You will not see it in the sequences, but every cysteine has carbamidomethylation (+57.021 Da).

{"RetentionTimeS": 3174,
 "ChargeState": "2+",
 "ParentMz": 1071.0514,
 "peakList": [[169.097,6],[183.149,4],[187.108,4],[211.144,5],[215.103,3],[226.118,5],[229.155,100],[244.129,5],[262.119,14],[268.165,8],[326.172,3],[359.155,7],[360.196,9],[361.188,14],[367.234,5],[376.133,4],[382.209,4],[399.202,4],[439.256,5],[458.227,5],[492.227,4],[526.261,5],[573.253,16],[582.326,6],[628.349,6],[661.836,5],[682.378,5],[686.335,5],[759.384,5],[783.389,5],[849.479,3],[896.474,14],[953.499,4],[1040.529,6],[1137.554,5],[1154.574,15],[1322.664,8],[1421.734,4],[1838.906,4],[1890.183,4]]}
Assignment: DVDKDPLLGSNPAVVFNMPL
Confidence: 99%
Formula: C96H153N23O30S
Calculated mass: 2140.0874 Da
Precursor mass error: +0.4 ppm
Backbone bonds with an ion: 12 of 19
From protein: LVIVD repeat protein (Fjoh_2960, A5FFN4)
Precursor neutral mass: 2140.088 Da
Specificity: one end was not made by the enzyme
Order not shown by the fragments: D1-V2, D3-K4, P6-L7, P12-A13, V15-N17, P19-L20
Ion assignments: 169.097 [internal PA]; 187.108 [a(2)]; 211.144 [y(2)-H2O]; 215.103 [b(2)]; 229.155 [y(2)]; 244.129 [internal DK]; 262.119 [internal FN]; 268.165 [internal PAV]; 326.172 [internal DPL]; 359.155 [internal DKD]; 360.196 [y(3)]; 361.188 [internal VFN]; 367.234 [internal PAVV]; 382.209 [internal NPAV]; 439.256 [internal DPLL]; 458.227 [b(4)]; 492.227 [internal VFNM]; 573.253 [b(5)]; 582.326 [internal PLLGSN]; 628.349 [internal PAVVFN]; 661.836 [b(13)^2+]; 783.389 [b(7)]; 896.474 [b(8)]; 953.499 [b(9)]; 1040.529 [b(10)]; 1137.554 [b(11)-NH3]; 1154.574 [b(11)]; 1322.664 [b(13)]; 1421.734 [b(14)]

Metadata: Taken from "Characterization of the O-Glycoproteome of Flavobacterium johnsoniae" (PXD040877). Material from Flavobacterium johnsoniae UW101 was analysed. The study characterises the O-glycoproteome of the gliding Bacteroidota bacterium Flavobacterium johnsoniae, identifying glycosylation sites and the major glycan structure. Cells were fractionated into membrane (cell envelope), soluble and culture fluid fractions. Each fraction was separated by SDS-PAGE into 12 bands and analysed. Experimental condition: strain: UW101; extract: SDS-PAGE gel bands, trypsin digest. Digest: trypsin. Spectrometer: Orbitrap Fusion Lumos.